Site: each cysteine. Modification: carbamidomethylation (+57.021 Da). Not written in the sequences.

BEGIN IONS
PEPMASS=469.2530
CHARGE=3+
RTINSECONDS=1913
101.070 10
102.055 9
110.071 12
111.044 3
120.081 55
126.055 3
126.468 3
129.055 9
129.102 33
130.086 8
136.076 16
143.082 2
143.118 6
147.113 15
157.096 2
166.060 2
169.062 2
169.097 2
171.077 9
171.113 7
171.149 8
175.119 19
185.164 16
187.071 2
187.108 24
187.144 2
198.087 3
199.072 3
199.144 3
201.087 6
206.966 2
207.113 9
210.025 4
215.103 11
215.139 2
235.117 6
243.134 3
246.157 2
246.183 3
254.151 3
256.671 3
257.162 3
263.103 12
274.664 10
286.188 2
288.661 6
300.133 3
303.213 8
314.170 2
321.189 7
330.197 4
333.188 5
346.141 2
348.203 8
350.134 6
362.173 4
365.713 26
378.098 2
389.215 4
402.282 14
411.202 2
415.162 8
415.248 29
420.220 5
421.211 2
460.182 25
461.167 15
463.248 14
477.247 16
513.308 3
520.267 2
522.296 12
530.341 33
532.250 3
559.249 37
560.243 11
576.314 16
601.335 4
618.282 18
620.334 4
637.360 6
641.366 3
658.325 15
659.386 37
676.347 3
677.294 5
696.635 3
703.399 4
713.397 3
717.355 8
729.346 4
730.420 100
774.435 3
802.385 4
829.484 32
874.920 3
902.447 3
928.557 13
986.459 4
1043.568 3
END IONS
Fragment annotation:
175.119 y1 +R
303.213 y2 +K
402.282 y3 +V
530.341 y4 +Q
659.386 y5 +E
330.197 y5(2+)
730.420 y6 +A
365.713 y6(2+)
829.484 y7 +V
415.248 y7(2+)
928.557 y8 +V
522.296 y9(2+) +D
286.188 y2-NH3
257.162 y4-NH3(2+)
321.189 y5-H2O(2+)
713.397 y6-NH3
198.087 b2-H2O
199.072 b2-NH3
346.141 b3-NH3
460.182 b4-H2O
461.167 b4-NH3
559.249 b5-H2O
658.325 b6-H2O
986.459 b9-H2O
101.070 a1
463.248 prec-H2O(3+)
143.118 internal VA-CO
171.113 internal VA
171.149 internal VV-CO
187.108 internal DV-CO
199.144 internal VV
201.087 internal AE
215.103 internal DV
263.103 internal FD
314.170 internal DVV
350.134 internal SFD
362.173 internal FDV
102.055 immonium E
120.081 immonium F
Matches:
1. QSFDVVAEQVKR: 99%
Modified residues: none | Chemical formula: C61H100N18O20 | Monoisotopic mass: 1404.7361 Da | Mass error: +0.7 ppm | Bond coverage: 9 of 11 | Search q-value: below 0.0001 | Observed mass: 1404.737 Da | Residues whose order the peaks leave open: Q1-F3

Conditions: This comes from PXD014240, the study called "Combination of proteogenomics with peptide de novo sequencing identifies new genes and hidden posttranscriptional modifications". Material from Sordaria macrospora was analysed. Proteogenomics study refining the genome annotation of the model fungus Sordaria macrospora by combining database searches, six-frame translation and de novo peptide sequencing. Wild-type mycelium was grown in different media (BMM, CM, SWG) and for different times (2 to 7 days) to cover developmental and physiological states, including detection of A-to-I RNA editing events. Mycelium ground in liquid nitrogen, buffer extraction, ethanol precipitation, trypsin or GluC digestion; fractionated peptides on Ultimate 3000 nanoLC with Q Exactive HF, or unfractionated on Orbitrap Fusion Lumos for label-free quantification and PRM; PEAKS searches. Experimental condition: strain: R19027 (wild type); genotype: wild type; genome: PRJNA391581; material: mycelium; time: 7 days; medium: BMM liquid medium; method: trypsin digestion, pH 8. Enzymatic digestion was performed using trypsin.